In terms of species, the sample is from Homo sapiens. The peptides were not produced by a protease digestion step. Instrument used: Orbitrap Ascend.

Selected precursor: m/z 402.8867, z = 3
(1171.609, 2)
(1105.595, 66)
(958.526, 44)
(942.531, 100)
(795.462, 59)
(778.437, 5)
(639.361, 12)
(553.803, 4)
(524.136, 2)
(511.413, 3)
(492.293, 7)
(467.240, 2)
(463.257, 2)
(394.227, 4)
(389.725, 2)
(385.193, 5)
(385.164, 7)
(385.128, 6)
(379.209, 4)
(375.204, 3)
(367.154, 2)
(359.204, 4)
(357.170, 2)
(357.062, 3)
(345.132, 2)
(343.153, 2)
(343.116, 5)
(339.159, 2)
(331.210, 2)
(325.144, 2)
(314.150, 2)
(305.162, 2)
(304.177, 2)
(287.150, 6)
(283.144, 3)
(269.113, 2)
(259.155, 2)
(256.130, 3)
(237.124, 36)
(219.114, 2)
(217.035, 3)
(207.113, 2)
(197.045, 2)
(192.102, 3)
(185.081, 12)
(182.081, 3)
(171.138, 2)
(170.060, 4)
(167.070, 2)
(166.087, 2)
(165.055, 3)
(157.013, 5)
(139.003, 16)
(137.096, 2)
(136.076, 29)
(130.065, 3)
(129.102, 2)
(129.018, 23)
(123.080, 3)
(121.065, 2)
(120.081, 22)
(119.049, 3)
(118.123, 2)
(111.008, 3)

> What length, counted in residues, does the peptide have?
Length: 9 residues.

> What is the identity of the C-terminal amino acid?
Phenylalanine, written F.

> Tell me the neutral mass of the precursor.
In daltons, 1205.638, from (m/z − 1.00728) × 3.

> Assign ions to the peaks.
| m/z | ion |
|---|---|
| 166.087 | y1 |
| 379.209 | y3 |
| 492.293 | y4 |
| 639.361 | y5 |
| 795.462 | y6 |
| 942.531 | y7 |
| 1105.595 | y8 |
| 304.177 | y2-H2O |
| 305.162 | y2-NH3 |
| 778.437 | y6-NH3 |
| 389.725 | y6-NH3^2 |
| 463.257 | y7-NH3^2 |
| 237.124 | a2 |
| 467.240 | YFR internal |
| 120.081 | immonium F |
| 136.076 | immonium Y |

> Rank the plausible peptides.
TYFRFIGRF
Estimated probability: 99%
Alternative assignments: -